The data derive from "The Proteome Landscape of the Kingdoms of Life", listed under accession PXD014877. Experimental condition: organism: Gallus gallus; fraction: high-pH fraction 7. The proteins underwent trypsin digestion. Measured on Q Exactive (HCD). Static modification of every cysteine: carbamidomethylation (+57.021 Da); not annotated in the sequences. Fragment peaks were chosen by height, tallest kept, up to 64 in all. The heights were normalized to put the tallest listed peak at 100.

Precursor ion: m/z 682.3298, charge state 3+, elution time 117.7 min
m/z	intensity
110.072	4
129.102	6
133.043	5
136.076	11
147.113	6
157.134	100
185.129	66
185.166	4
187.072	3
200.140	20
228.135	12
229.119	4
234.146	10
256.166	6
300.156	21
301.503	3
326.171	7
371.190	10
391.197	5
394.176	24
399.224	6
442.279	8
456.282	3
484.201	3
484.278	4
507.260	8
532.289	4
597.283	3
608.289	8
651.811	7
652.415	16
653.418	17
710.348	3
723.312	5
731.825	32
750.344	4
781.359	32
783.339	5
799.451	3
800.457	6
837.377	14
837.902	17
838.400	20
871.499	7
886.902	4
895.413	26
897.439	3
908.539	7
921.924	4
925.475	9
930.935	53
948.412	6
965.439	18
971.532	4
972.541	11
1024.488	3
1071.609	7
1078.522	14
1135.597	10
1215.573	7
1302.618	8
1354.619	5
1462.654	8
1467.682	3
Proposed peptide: ALADLVCSHIQSNEICSK
Probability: 0.99
PTMs: only the fixed ones
Calculated monoisotopic mass: 2043.9718 Da
Explained intensity: 75%
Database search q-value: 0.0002
From protein: Ferrochelatase, mitochondrial (FECH, O42479)
Protein positions: 359-376
Taxon: Gallus gallus
Order taken from the database: A1-L2, N13-E14
Assigned peaks: 147.11 [y1], 234.15 [y2], 394.18 [y3], 507.26 [y4], 750.34 [y6], 837.38 [y7], 965.44 [y8], 1078.52 [y9], 1215.57 [y10], 608.29 [y10^2], 1302.62 [y11], 651.81 [y11^2], 1462.65 [y12], 731.83 [y12^2], 781.36 [y13^2], 837.90 [y14^2], 895.41 [y15^2], 597.28 [y15^3], 930.94 [y16^2], 185.13 [b2], 256.17 [b3], 371.19 [b4], 484.28 [b5], 129.10 [y1-H2O], 948.41 [y8-NH3], 723.31 [y12-NH3^2], 886.90 [y15-NH3^2], 921.92 [y16-H2O^2], 157.13 [a2], 456.28 [a5], 187.07 [AD internal], 229.12 [DL internal], 300.16 [LAD internal], 399.22 [ADLV internal], 484.20 [VCSH internal], 110.07 [imm. H], 133.04 [imm. C(cam)], 838.40 [y14^2 13C]
Looks chimeric with: NLYTAM[Oxidation]PLPIGR (2+), giving 228.14 [b2], 391.20 [b3], 442.28 [y4], 652.42 [y6], 799.45 [y7], 971.53 [y9]